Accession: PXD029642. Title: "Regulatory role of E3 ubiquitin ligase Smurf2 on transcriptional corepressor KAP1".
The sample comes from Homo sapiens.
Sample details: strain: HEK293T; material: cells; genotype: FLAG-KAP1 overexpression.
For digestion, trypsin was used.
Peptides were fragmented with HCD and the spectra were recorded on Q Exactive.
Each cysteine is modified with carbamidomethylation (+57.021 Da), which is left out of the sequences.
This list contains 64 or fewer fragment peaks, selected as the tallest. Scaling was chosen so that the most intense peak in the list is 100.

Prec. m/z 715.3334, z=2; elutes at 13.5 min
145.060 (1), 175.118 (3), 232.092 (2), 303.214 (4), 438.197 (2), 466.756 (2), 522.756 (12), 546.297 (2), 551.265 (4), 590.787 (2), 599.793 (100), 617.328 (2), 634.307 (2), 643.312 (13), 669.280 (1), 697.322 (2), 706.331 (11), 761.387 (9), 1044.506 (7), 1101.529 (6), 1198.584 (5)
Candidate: SGSPGPGEGSAGGEKR (prob. 99%)
Formula: C56H92N20O24
Calculated mass: 1428.6593 Da
Mass error: -5.0 ppm
Bond coverage: 9 of 15
Protein's organism: Homo sapiens
Stretches of unproven order: S1-G2, P6-E8, G9-S10, G12-E14
Fragment annotation:
* 145.060 = b2
* 175.118 = y1
* 232.092 = b3
* 303.214 = y2
* 438.197 = PGPGE internal
* 522.756 = y11++
* 546.297 = y5
* 551.265 = y12++
* 590.787 = y13-H2O++
* 599.793 = y13++
* 617.328 = y6
* 634.307 = y14-H2O++
* 643.312 = y14++
* 669.280 = b8
* 706.331 = precursor-H2O++
* 761.387 = y8
* 1044.506 = y11
* 1101.529 = y12
* 1198.584 = y13